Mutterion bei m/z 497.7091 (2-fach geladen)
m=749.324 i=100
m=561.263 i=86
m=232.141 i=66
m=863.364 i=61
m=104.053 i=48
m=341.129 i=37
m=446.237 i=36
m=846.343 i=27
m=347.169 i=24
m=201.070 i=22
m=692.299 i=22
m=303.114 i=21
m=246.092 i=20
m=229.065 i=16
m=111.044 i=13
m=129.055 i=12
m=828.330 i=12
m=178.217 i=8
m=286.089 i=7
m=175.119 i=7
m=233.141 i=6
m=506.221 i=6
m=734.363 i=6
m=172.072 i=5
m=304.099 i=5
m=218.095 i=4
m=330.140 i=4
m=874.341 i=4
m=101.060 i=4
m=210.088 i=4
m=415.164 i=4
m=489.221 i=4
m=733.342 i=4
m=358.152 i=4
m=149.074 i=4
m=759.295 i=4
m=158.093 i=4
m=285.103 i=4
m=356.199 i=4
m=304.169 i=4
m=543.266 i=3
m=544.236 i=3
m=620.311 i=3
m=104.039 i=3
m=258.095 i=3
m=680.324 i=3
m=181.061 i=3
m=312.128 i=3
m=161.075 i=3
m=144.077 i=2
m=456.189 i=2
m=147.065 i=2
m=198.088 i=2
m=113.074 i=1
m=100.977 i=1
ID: MNGMDVDGR - 99%
Modifications: none
Precursor error: +2.9 ppm
Share of listed intensity explained: 74%
Backbone bonds with an ion: 8 of 8
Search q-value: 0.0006
Source protein: Uncharacterized protein (I4F81_000433, A0ACC3BIP5)
Order taken from the database: none
What each peak is:
175.119 → y1
232.141 → y2
347.169 → y3
446.237 → y4
561.263 → y5
692.299 → y6
749.324 → y7
863.364 → y8
246.092 → b2
303.114 → b3
158.093 → y1-NH3
330.140 → y3-NH3
544.236 → y5-NH3
846.343 → y8-NH3
229.065 → b2-NH3
285.103 → b3-H2O
286.089 → b3-NH3
218.095 → a2
144.077 → int NG-CO
172.072 → int NG
304.099 → int GMD
104.053 → imm(M)

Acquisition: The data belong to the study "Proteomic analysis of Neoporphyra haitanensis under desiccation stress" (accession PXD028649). The sample was sourced from Pyropia haitanensis. Sample conditions: material: thalli; treatment: hydrated (control). The sample was digested using trypsin. Instrument = Orbitrap Fusion Lumos; fragmentation = HCD.